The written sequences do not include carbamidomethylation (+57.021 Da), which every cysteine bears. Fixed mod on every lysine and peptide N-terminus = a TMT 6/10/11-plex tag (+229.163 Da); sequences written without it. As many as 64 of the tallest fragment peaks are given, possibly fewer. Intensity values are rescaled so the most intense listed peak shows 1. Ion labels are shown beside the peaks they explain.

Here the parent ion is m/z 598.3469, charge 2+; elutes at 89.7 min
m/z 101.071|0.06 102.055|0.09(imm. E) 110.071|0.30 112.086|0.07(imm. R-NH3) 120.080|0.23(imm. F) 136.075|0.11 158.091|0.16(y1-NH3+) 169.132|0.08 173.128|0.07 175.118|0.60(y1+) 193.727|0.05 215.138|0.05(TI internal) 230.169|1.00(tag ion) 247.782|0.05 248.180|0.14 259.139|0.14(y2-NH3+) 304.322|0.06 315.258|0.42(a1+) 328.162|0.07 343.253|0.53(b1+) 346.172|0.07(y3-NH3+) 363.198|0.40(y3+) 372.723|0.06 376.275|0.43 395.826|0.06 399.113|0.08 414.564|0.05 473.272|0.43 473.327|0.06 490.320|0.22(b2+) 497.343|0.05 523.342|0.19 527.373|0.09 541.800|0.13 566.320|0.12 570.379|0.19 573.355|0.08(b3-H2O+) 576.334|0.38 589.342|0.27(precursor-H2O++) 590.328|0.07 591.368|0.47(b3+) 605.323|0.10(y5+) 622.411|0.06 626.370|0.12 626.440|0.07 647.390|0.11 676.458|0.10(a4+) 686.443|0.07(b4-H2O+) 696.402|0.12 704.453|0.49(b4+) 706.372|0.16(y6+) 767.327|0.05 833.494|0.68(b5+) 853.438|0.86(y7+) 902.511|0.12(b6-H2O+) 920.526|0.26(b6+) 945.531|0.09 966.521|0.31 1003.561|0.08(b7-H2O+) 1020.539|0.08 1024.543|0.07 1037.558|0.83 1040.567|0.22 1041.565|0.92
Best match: IFTIESTR
Match confidence: high
Also possible: -
Elemental formula: C51[13C]4H91N12[15N]O16
Theoretical neutral mass: 1194.6811 Da
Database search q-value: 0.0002
Source protein: AAA+ ATPase domain-containing protein (DYNC1H1, A0ABI7XU61)
Taxon: Felis catus
Precursor neutral mass: 1194.679 Da
Order not fixed by the main ion series: none

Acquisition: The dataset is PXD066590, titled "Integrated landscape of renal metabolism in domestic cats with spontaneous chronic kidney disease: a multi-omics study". Species sampled: Felis catus. Recorded for this sample: material: kidney cortex. Proteolysis: trypsin. Instrument used: Orbitrap Fusion Lumos.